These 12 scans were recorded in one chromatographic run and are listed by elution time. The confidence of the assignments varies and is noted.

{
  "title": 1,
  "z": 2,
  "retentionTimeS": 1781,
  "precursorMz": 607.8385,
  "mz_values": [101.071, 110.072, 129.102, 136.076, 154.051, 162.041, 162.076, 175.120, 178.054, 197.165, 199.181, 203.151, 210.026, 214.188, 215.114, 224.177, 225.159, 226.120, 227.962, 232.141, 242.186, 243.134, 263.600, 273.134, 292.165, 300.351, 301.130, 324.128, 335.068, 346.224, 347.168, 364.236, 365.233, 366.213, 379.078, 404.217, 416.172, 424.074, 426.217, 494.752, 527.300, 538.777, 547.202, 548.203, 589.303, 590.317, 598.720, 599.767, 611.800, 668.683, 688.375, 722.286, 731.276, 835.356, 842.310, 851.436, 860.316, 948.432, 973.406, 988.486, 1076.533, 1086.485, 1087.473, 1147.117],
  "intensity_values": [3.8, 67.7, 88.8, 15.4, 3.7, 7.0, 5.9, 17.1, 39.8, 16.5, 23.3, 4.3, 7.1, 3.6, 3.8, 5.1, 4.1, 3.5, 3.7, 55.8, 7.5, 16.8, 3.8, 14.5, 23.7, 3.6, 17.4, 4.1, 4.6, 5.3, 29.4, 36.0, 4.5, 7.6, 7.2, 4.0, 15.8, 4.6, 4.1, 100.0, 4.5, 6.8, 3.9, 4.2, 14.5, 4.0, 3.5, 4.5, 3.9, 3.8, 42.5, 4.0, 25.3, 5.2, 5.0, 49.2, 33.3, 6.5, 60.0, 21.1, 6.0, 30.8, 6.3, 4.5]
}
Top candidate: LIHYVNKDGR
How sure: secure
Also possible: none in contention
Backbone bonds with an ion: 7 of 9
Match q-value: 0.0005
Measured neutral mass: 1213.662 Da
Matched peaks: 175.12 -> y1; 232.14 -> y2; 347.17 -> y3; 589.30 -> y5; 688.38 -> y6; 851.44 -> y7; 426.22 -> y7(2+); 988.49 -> y8; 494.75 -> y8(2+); 364.24 -> b3; 527.30 -> b4; 215.11 -> y2-NH3; 346.22 -> b3-H2O; 199.18 -> a2; 273.13 -> internal-HY-CO; 301.13 -> internal-HY; 110.07 -> H immonium; 136.08 -> Y immonium

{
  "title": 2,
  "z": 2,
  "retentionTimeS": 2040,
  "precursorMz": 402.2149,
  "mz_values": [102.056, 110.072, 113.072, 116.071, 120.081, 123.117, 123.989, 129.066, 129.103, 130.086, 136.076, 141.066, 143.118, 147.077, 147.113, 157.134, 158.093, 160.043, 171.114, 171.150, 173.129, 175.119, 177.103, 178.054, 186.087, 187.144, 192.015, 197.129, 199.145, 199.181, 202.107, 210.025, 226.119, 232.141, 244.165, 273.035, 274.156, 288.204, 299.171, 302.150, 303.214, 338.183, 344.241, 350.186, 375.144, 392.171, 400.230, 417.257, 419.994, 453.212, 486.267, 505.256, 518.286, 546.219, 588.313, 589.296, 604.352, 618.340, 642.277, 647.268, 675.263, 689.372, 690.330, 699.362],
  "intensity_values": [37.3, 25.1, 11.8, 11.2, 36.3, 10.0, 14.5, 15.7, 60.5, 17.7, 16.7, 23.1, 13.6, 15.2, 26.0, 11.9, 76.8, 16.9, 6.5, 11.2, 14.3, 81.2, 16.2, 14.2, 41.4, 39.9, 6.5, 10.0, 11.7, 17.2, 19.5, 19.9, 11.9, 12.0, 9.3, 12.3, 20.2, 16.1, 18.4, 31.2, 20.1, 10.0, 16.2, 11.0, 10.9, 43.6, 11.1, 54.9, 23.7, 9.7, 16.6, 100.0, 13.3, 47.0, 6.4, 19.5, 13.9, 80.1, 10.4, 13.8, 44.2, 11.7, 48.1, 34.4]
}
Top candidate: NAILC[+57.0215]GR
How sure: uncertain
Also possible: NALLC[+57.0215]GR, uncertain
Measured neutral mass: 802.415 Da
Matched peaks for the leading candidate: 175.12 -> y1; 232.14 -> y2; 392.17 -> y3; 505.26 -> y4; 618.34 -> y5; 689.37 -> y6; 186.09 -> b2; 299.17 -> b3; 375.14 -> y3-NH3; 158.09 -> a2

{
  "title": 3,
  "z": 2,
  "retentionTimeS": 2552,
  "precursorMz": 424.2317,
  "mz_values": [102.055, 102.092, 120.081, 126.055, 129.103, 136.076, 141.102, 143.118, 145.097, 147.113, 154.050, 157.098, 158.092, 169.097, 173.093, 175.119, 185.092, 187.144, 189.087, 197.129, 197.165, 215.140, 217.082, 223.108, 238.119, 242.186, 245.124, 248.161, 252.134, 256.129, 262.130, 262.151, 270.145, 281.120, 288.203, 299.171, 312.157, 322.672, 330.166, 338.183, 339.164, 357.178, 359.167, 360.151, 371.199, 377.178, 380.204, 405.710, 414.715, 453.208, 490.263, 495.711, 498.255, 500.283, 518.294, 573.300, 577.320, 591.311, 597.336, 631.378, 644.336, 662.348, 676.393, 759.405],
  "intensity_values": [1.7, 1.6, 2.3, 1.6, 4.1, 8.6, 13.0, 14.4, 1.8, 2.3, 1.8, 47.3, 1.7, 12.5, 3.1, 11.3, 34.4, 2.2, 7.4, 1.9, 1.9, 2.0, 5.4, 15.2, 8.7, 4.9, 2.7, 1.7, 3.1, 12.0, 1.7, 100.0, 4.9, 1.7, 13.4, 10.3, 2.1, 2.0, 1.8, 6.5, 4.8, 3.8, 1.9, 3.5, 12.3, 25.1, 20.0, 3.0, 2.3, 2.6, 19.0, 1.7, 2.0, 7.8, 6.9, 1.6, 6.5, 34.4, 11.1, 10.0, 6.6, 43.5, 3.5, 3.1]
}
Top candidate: SEITELR
How sure: uncertain
Also possible: none in contention
Measured neutral mass: 846.449 Da
Matched peaks: 175.12 -> y1; 288.20 -> y2; 518.29 -> y4; 631.38 -> y5; 217.08 -> b2; 330.17 -> b3; 158.09 -> y1-NH3; 500.28 -> y4-H2O; 312.16 -> b3-H2O; 189.09 -> a2; 102.06 -> E immonium

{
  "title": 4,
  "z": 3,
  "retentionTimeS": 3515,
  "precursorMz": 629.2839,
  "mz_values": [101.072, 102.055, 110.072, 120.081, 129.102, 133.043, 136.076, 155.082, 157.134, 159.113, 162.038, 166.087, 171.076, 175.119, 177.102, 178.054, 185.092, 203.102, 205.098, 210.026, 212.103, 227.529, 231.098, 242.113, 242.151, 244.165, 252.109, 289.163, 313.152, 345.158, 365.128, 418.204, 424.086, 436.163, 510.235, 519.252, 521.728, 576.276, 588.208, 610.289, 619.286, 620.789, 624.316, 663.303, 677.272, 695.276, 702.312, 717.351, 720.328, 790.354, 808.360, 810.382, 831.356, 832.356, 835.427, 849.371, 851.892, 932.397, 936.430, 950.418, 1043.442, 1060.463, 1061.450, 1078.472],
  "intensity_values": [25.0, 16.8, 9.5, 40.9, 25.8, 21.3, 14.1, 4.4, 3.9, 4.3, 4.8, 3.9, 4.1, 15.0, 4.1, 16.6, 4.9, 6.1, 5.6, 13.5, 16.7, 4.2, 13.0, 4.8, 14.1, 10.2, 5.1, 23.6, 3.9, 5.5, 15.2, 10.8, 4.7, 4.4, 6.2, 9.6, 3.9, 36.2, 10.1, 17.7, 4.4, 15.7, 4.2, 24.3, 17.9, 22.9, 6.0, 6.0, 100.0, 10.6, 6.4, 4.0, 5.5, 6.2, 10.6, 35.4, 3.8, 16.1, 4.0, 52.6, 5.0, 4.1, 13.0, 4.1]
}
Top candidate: FGC[+57.0215]ATSALQTEGSGTEGGR
How sure: secure
Also possible: none in contention
Backbone bonds with an ion: 14 of 18
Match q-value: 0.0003
Protein match: Putative beta-glucosidase (RchiOBHm_Chr2g0174751, A0A2P6S6A5)
Measured neutral mass: 1884.830 Da
Matched peaks: 175.12 -> y1; 289.16 -> y3; 418.20 -> y4; 519.25 -> y5; 576.28 -> y6; 663.30 -> y7; 720.33 -> y8; 849.37 -> y9; 950.42 -> y10; 1078.47 -> y11; 205.10 -> b2; 365.13 -> b3; 436.16 -> b4; 695.28 -> b7; 808.36 -> b8; 936.43 -> b9; 702.31 -> y8-H2O; 831.36 -> y9-H2O; 832.36 -> y9-NH3; 932.40 -> y10-H2O; 1060.46 -> y11-H2O; 1061.45 -> y11-NH3; 677.27 -> b7-H2O; 790.35 -> b8-H2O; 177.10 -> a2; 203.10 -> internal-TE-CO; 231.10 -> internal-TE; 242.15 -> internal-LQ; 101.07 -> Q immonium; 102.06 -> E immonium; 120.08 -> F immonium; 133.04 -> C(cam) immonium

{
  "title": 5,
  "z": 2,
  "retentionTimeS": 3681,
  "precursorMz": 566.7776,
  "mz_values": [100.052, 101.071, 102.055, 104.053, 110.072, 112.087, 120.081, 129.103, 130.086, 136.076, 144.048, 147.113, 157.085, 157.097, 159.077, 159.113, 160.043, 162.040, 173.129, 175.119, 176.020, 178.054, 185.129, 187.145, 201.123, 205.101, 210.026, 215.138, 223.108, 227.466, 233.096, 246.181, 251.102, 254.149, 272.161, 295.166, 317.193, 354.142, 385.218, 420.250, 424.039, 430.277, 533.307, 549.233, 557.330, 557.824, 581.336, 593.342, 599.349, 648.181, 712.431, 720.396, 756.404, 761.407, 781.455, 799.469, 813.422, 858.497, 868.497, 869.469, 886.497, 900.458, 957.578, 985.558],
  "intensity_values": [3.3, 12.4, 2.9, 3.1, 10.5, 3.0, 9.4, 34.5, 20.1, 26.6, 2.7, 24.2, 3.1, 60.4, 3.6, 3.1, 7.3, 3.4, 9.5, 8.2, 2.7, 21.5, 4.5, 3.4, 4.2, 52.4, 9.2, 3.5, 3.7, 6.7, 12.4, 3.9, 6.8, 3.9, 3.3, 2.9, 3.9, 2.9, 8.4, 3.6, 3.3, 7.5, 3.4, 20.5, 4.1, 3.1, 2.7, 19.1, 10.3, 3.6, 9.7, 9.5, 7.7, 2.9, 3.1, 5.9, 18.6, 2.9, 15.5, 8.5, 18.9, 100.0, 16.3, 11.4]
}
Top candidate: TMSGYYLAAR
How sure: secure
Also possible: none in contention
Backbone bonds with an ion: 7 of 9
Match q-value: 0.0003
Protein match: alpha-mannosidase (RchiOBHm_Chr2g0176481, A0A2P6S6P6)
Measured neutral mass: 1131.541 Da
Matched peaks: 175.12 -> y1; 317.19 -> y3; 430.28 -> y4; 593.34 -> y5; 756.40 -> y6; 813.42 -> y7; 900.46 -> y8; 233.10 -> b2; 205.10 -> a2; 104.05 -> M immonium; 112.09 -> R-NH3 immonium; 136.08 -> Y immonium
Probable co-eluting peptide: RIDITLSSVK, charge 2, m/z 566.34; its peaks: 147.11 -> y1; 246.18 -> y2; 385.22 -> b3; 599.35 -> b5; 712.43 -> b6; 799.47 -> b7; 886.50 -> b8

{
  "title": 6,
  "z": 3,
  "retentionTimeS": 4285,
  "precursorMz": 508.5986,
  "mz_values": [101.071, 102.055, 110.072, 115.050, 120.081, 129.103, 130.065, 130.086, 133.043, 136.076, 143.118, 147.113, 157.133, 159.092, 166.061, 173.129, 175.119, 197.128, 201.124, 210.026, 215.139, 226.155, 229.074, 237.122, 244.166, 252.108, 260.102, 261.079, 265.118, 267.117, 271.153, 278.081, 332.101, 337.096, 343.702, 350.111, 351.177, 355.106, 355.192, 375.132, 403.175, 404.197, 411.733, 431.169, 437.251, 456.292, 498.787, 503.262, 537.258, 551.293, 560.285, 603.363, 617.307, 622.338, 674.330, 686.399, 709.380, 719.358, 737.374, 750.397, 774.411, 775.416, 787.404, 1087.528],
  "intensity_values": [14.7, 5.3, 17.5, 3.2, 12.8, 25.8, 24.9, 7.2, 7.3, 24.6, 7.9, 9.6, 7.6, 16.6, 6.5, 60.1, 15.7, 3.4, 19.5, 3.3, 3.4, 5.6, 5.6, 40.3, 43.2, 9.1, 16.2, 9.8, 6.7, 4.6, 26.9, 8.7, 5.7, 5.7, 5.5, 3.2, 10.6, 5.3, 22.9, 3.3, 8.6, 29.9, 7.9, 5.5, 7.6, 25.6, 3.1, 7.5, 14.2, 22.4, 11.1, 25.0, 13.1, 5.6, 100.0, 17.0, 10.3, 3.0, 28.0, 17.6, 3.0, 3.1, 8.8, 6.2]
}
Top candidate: TVVHNWLGGGVC[+57.0215]PK
How sure: secure
Also possible: none in contention
Backbone bonds with an ion: 11 of 13
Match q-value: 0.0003
Protein match: Beta-hexosaminidase (RchiOBHm_Chr1g0365681, A0A2P6SK26)
Measured neutral mass: 1522.774 Da
Matched peaks: 147.11 -> y1; 244.17 -> y2; 404.20 -> y3; 503.26 -> y4; 560.29 -> y5; 617.31 -> y6; 674.33 -> y7; 787.40 -> y8; 1087.53 -> y10; 201.12 -> b2; 437.25 -> b4; 551.29 -> b5; 737.37 -> b6; 129.10 -> y1-H2O; 130.09 -> y1-NH3; 226.16 -> y2-H2O; 719.36 -> b6-H2O; 173.13 -> a2; 709.38 -> a6; 115.05 -> internal-GG; 252.11 -> internal-HN; 351.18 -> internal-VHN; 537.26 -> internal-VHNW; 110.07 -> H immonium; 133.04 -> C(cam) immonium; 159.09 -> W immonium

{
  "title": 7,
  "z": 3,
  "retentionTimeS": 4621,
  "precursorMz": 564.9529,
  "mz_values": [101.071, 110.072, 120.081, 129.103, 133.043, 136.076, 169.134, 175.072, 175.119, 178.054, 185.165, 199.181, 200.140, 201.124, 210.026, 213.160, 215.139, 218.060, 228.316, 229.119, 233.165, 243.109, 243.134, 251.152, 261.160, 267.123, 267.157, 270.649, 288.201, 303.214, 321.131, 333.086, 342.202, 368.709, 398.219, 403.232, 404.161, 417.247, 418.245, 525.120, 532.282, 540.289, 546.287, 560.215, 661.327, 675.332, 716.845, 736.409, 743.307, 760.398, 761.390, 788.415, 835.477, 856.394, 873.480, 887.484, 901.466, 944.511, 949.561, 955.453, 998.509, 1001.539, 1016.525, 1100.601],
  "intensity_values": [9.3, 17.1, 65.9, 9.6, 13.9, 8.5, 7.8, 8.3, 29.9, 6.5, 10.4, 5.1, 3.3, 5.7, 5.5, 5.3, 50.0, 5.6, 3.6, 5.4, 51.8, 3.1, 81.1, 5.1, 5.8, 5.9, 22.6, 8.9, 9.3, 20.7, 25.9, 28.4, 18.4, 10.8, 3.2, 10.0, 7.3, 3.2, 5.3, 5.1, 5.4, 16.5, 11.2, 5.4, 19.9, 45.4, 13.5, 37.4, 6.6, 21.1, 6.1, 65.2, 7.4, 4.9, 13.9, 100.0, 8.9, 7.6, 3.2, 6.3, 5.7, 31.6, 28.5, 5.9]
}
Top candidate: FIC[+57.0215]GDVGALVENDKR
How sure: secure
Also possible: none in contention
Backbone bonds with an ion: 11 of 14
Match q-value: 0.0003
Protein match: Kunitz type trypsin inhibitor / Alpha-fucosidase (RchiOBHm_Chr5g0029031, A0A2P6Q9L2)
Measured neutral mass: 1691.837 Da
Matched peaks: 175.12 -> y1; 303.21 -> y2; 418.25 -> y3; 532.28 -> y4; 661.33 -> y5; 760.40 -> y6; 873.48 -> y7; 944.51 -> y8; 1001.54 -> y9; 1100.60 -> y10; 716.85 -> y13(2+); 261.16 -> b2; 233.17 -> a2; 333.09 -> internal-C[+57.0215]GD; 120.08 -> F immonium; 133.04 -> C(cam) immonium
Probable co-eluting peptide: IEVLEEELR, charge 2, m/z 565.31; its peaks: 243.13 -> b2; 288.20 -> y2; 342.20 -> b3; 417.25 -> y3; 546.29 -> y4; 675.33 -> y5; 788.42 -> y6; 887.48 -> y7; 1016.53 -> y8

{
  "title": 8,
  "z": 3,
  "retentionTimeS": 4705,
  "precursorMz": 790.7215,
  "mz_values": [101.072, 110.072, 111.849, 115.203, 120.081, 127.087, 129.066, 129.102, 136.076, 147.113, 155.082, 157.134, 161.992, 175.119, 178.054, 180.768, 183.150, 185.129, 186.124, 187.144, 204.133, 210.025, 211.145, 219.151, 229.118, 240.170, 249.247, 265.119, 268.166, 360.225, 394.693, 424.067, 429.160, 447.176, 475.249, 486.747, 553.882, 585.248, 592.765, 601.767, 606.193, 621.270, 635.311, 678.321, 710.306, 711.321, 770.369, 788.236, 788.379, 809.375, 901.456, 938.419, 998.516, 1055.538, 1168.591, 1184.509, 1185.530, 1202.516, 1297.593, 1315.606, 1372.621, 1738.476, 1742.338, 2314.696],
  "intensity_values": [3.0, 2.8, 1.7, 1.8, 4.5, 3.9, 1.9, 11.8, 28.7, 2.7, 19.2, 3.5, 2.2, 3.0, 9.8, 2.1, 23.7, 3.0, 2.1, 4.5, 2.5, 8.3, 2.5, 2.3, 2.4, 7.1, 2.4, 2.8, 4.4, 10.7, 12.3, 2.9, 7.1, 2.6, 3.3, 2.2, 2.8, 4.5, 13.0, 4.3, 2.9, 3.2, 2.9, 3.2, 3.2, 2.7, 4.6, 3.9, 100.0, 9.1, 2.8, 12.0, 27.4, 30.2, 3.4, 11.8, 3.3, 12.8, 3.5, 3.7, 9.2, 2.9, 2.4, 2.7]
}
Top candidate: DKEHAEVEYTIGPIPTDDGVGK
How sure: secure
Also possible: none in contention
Backbone bonds with an ion: 12 of 21
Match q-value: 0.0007
Protein match: Alpha-mannosidase (RchiOBHm_Chr2g0099201, A0A2P6RLT0)
Measured neutral mass: 2369.143 Da
Matched peaks: 147.11 -> y1; 204.13 -> y2; 360.23 -> y4; 475.25 -> y5; 788.38 -> y8; 394.69 -> y8(2+); 901.46 -> y9; 998.52 -> y10; 1055.54 -> y11; 710.31 -> b6; 809.38 -> b7; 938.42 -> b8; 1202.52 -> b10; 601.77 -> b10(2+); 1315.61 -> b11; 1372.62 -> b12; 129.10 -> y1-H2O; 186.12 -> y2-H2O; 770.37 -> y8-H2O; 1184.51 -> b10-H2O; 1185.53 -> b10-NH3; 592.77 -> b10-H2O(2+); 1297.59 -> b11-H2O; 678.32 -> b12-NH3(2+); 127.09 -> internal-GP-CO; 155.08 -> internal-GP; 183.15 -> internal-PI-CO; 211.15 -> internal-PI; 229.12 -> internal-EV; 265.12 -> internal-YT; 268.17 -> internal-IGP; 429.16 -> internal-PTDD; 585.25 -> internal-PTDDGV; 110.07 -> H immonium; 136.08 -> Y immonium

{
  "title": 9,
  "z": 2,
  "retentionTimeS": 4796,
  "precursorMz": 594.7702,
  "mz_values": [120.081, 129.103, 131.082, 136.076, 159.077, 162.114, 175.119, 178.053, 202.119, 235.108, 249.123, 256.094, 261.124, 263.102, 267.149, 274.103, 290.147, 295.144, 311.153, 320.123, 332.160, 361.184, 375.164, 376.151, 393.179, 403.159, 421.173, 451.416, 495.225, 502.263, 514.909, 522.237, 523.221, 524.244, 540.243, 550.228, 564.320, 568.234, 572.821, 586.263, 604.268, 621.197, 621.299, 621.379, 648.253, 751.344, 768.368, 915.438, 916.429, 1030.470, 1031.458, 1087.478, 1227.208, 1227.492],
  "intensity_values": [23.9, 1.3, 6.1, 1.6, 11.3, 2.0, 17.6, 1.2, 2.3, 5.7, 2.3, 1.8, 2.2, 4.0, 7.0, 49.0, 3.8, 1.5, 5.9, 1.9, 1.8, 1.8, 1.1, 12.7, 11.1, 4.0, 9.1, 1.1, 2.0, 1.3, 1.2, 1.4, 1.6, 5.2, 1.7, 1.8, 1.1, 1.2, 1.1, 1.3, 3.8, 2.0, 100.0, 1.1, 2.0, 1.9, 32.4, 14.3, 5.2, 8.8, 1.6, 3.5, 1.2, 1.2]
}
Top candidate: TGDFFPYADR
How sure: secure
Also possible: none in contention
Backbone bonds with an ion: 9 of 9
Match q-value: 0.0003
Protein match: alpha-mannosidase (RchiOBHm_Chr2g0176481, A0A2P6S6P6)
Measured neutral mass: 1187.526 Da
Matched peaks: 175.12 -> y1; 290.15 -> y2; 361.18 -> y3; 524.24 -> y4; 621.30 -> y5; 311.15 -> y5(2+); 768.37 -> y6; 915.44 -> y7; 1030.47 -> y8; 1087.48 -> y9; 159.08 -> b2; 274.10 -> b3; 421.17 -> b4; 604.27 -> y5-NH3; 751.34 -> y6-NH3; 256.09 -> b3-H2O; 403.16 -> b4-H2O; 550.23 -> b5-H2O; 131.08 -> a2; 393.18 -> a4; 586.26 -> parent-NH3(2+); 235.11 -> internal-YA; 261.12 -> internal-PY; 263.10 -> internal-DF; 267.15 -> internal-FF-CO; 295.14 -> internal-FF; 320.12 -> internal-GDF; 332.16 -> internal-PYA; 120.08 -> F immonium; 136.08 -> Y immonium

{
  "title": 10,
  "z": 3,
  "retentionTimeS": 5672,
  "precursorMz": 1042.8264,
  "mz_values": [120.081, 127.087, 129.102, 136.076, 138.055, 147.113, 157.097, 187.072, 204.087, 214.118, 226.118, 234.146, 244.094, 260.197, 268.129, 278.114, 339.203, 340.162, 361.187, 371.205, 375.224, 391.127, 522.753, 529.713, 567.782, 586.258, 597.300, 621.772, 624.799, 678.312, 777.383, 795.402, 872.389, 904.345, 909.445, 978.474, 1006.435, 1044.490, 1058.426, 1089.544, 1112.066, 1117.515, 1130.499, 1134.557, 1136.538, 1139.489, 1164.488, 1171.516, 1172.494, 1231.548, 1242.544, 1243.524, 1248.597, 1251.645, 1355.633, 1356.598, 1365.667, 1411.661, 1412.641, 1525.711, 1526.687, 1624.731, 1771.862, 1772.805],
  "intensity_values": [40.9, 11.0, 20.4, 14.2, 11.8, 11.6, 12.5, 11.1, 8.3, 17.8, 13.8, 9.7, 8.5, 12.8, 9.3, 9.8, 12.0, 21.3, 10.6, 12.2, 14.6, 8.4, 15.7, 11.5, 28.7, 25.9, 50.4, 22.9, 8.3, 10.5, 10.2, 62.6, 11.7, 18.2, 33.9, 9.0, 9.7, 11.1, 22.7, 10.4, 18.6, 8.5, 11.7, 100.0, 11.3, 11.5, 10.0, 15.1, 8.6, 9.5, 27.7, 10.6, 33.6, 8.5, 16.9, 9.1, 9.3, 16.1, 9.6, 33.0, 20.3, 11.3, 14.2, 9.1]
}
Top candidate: GVGEGM[+15.9949]QDNPGIAIFVNYNPQNPTPEHSK
How sure: secure
Also possible: none in contention
Backbone bonds with an ion: 17 of 28
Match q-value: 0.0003
Protein match: Putative long-chain-alcohol oxidase, FAD/NAD(P)-binding domain-containing protein (RchiOBHm_Chr4g0439661, A0A2P6R2V7)
Measured neutral mass: 3125.457 Da
Matched peaks: 147.11 -> y1; 234.15 -> y2; 371.21 -> y3; 597.30 -> y5; 795.40 -> y7; 909.45 -> y8; 1134.56 -> y10; 567.78 -> y10(2+); 1248.60 -> y11; 624.80 -> y11(2+); 1411.66 -> y12; 1525.71 -> y13; 1771.86 -> y15; 1112.07 -> y20(2+); 157.10 -> b2; 214.12 -> b3; 904.35 -> b9; 1058.43 -> b11; 1171.52 -> b12; 1242.54 -> b13; 1355.63 -> b14; 777.38 -> y7-H2O; 129.10 -> a2; 187.07 -> internal-GE; 226.12 -> internal-PQ; 244.09 -> internal-QD; 278.11 -> internal-NY; 339.20 -> internal-PGIA; 340.16 -> internal-NPQ; 361.19 -> internal-FVN; 391.13 -> internal-M[+15.9949]QD; 120.08 -> F immonium; 136.08 -> Y immonium

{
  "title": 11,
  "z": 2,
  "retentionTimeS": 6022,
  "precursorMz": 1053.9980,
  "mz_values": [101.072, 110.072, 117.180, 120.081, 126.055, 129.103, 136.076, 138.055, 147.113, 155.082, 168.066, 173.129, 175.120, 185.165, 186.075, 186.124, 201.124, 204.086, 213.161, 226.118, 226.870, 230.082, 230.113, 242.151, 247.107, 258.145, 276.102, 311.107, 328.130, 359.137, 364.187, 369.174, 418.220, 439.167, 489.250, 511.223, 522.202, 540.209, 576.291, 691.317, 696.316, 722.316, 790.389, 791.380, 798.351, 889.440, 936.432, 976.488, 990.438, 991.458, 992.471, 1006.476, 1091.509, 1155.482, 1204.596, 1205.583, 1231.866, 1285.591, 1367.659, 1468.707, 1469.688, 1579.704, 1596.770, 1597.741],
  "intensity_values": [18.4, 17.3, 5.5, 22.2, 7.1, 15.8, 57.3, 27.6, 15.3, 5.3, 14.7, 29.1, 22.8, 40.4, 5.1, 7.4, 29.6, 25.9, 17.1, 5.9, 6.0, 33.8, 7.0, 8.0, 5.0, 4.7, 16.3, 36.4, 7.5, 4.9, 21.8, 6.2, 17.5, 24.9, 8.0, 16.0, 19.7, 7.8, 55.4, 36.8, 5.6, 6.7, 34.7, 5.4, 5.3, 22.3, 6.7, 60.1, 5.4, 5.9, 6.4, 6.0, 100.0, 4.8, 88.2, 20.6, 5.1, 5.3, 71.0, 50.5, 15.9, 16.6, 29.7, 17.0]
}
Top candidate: TVYM[+15.9949]QTYIDSVVDSAGWR
How sure: secure
Also possible: none in contention
Backbone bonds with an ion: 13 of 17
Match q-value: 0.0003
Protein match: Pectinesterase (RchiOBHm_Chr6g0294321, A0A2P6PWW8)
Measured neutral mass: 2105.981 Da
Matched peaks: 175.12 -> y1; 418.22 -> y3; 576.29 -> y5; 691.32 -> y6; 790.39 -> y7; 976.49 -> y9; 1091.51 -> y10; 1204.60 -> y11; 1367.66 -> y12; 1468.71 -> y13; 1596.77 -> y14; 201.12 -> b2; 364.19 -> b3; 511.22 -> b4; 722.32 -> b6-H2O; 173.13 -> a2; 230.11 -> internal-QT; 276.10 -> internal-M[+15.9949]Q; 311.11 -> internal-YM[+15.9949]; 439.17 -> internal-YM[+15.9949]Q; 540.21 -> internal-YM[+15.9949]QT; 101.07 -> Q immonium; 136.08 -> Y immonium

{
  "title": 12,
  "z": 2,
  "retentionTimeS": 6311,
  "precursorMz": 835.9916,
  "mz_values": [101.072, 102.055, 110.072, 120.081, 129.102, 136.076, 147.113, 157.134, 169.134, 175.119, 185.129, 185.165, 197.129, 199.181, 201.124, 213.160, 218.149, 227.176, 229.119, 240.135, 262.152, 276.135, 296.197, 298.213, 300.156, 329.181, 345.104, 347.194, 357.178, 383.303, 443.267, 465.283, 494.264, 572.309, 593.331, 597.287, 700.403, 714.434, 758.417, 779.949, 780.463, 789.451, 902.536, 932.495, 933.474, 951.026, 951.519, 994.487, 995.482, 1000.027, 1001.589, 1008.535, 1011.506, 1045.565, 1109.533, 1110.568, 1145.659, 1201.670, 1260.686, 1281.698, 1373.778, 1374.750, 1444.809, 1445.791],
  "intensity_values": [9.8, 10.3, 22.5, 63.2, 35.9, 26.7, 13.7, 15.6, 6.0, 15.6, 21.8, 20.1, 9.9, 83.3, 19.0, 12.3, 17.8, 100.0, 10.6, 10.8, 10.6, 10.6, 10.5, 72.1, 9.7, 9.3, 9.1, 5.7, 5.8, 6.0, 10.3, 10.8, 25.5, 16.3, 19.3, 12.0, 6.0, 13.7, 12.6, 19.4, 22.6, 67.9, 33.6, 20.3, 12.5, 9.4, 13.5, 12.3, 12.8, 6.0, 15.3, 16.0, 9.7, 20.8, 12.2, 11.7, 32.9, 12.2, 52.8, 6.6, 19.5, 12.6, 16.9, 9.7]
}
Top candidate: LLALDGSVLPVVFEKA
How sure: secure
Also possible: none in contention
Backbone bonds with an ion: 10 of 15
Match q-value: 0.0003
Protein match: Kunitz type trypsin inhibitor / Alpha-fucosidase (RchiOBHm_Chr5g0029031, A0A2P6Q9L2)
Measured neutral mass: 1669.969 Da
Matched peaks: 218.15 -> y2; 347.19 -> y3; 494.26 -> y4; 593.33 -> y5; 789.45 -> y7; 902.54 -> y8; 1145.66 -> y11; 1260.69 -> y12; 1373.78 -> y13; 1444.81 -> y14; 227.18 -> b2; 298.21 -> b3; 201.12 -> y2-NH3; 329.18 -> y3-H2O; 199.18 -> a2; 157.13 -> internal-LA-CO; 169.13 -> internal-PV-CO; 185.13 -> internal-LA; 185.17 -> internal-VL-CO; 197.13 -> internal-PV; 213.16 -> internal-VL; 229.12 -> internal-LD; 296.20 -> internal-PVV; 300.16 -> internal-ALD; 357.18 -> internal-ALDG; 443.27 -> internal-PVVF; 572.31 -> internal-PVVFE; 700.40 -> internal-PVVFEK; 102.06 -> E immonium; 120.08 -> F immonium

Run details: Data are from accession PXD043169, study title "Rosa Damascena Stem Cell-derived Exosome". Sampled organism(s): Rosa x damascena. Proteins lysed in SDS buffer by boiling, quantified by BCA, 20 µg separated by 12% SDS-PAGE, gel sliced into molecular-weight fractions, reduced, alkylated, in-gel trypsin digested, peptides extracted; LC-MS/MS on Q Exactive. Proteins were subjected to digestion with trypsin. Measurements were performed with Q Exactive as the instrument.